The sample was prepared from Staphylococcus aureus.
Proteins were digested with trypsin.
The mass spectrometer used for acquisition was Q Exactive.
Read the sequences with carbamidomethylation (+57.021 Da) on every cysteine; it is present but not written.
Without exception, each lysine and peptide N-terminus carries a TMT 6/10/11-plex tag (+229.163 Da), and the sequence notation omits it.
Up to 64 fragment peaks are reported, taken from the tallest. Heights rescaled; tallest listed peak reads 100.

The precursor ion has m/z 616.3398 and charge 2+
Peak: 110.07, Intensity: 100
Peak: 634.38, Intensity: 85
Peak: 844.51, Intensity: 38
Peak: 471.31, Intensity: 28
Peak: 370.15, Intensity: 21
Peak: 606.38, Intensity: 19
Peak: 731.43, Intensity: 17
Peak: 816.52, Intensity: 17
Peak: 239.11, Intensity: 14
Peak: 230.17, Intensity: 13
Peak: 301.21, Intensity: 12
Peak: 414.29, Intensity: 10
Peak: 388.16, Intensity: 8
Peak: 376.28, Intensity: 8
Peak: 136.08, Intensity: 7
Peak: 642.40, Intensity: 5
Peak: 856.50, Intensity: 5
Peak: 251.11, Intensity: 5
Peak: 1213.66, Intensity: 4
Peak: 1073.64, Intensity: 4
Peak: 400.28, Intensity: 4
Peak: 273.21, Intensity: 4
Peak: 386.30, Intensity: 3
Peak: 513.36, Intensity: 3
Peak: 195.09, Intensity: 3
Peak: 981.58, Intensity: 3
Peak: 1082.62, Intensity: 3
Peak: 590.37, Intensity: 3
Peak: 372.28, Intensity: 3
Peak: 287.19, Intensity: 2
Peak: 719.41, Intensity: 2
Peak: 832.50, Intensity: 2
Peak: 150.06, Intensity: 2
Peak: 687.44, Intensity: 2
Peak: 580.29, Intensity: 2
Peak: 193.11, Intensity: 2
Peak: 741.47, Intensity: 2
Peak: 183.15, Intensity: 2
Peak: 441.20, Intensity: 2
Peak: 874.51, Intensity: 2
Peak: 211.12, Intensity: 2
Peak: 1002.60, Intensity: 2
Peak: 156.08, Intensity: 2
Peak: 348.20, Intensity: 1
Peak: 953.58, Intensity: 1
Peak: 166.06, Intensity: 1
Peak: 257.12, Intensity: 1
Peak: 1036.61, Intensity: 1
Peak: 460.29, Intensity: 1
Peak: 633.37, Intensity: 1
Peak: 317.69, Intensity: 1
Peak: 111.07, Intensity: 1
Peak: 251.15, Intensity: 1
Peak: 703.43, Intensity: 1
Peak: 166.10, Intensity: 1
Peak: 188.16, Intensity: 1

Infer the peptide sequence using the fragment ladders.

The precursor at m/z 616.3398 with charge 2+ has a neutral mass of 1230.665 Da.

Series: y; read from: C-terminus; start: water plus a proton (19.018):
y1 150.06: +131.04 = M
y2 251.11: +101.05 = T
y3 388.16: +137.05 = H
From the last y ion to the whole peptide (MH+): 843.51 = an unassigned stretch

b ions in order from the N-terminus, measured from a proton (1.007):
b1 301.21: +300.20 = A with the terminal +229.16
b2 414.29: +113.08 = L/I
b3 471.31: +57.02 = G
b4 634.38: +163.07 = Y
b5 731.43: +97.05 = P
b6 844.51: +113.08 = L/I
b8 1082.62: +238.11 = a gap consistent with H + T
Gap from the last b ion to MH+ - H2O: 131.04 = M

Assigned peptide AIGYPIHTM, theoretical mass 1230.663 Da. The steps do not tell L from I, so the letters chosen there are not shown by the ladders.

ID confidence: 99%
Peak labels: 110.07 -> imm(H), 111.07 -> imm(H) isotope, 136.08 -> imm(Y), 150.06 -> y1, 211.12 -> int(HT-CO), 230.17 -> cleaved tag, 239.11 -> int(HT), 251.11 -> y2, 251.15 -> int(IH), 273.21 -> a1, 301.21 -> b1, 348.20 -> int(PIH), 370.15 -> y3-H2O, 386.30 -> a2, 388.16 -> y3, 414.29 -> b2, 471.31 -> b3, 580.29 -> y5-H2O, 606.38 -> a4, 634.38 -> b4, 703.43 -> a5, 731.43 -> b5, 816.52 -> a6, 844.51 -> b6, 1082.62 -> b8